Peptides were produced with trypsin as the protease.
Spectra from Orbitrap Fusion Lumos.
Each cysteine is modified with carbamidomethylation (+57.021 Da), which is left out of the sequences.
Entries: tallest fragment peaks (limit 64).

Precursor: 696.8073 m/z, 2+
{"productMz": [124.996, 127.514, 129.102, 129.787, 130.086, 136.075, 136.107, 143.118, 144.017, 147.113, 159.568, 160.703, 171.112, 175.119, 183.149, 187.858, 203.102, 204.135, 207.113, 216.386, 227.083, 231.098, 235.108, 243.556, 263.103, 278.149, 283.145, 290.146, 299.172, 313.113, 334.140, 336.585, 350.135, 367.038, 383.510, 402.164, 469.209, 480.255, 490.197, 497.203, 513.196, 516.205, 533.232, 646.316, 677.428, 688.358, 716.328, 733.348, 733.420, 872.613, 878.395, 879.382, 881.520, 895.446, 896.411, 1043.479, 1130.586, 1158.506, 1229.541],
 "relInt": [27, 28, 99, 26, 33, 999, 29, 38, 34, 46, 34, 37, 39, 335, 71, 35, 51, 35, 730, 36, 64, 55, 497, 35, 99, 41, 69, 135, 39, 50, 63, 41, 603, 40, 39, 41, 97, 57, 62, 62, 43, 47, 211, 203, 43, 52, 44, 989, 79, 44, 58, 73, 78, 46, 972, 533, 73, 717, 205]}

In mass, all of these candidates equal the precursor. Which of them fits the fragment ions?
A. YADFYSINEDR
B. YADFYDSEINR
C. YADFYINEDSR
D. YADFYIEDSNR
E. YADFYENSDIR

It is A, YADFYSINEDR.

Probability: 0.99
Fragment assignments:
175.119  y1 +R
290.146  y2 +D
533.232  y4 +NE
646.316  y5 +I
733.348  y6 +S
896.411  y7 +Y
1043.479  y8 +F
1158.506  y9 +D
1229.541  y10 +A
235.108  b2 +YA
350.135  b3 +D
497.203  b4 +F
402.164  y3-NH3
516.205  y4-NH3
716.328  y6-NH3
878.395  y7-H2O
879.382  y7-NH3
207.113  a2
469.209  a4
263.103  internal-DF
334.140  internal-ADF
513.196  internal-DFYS
136.075  imm(Y)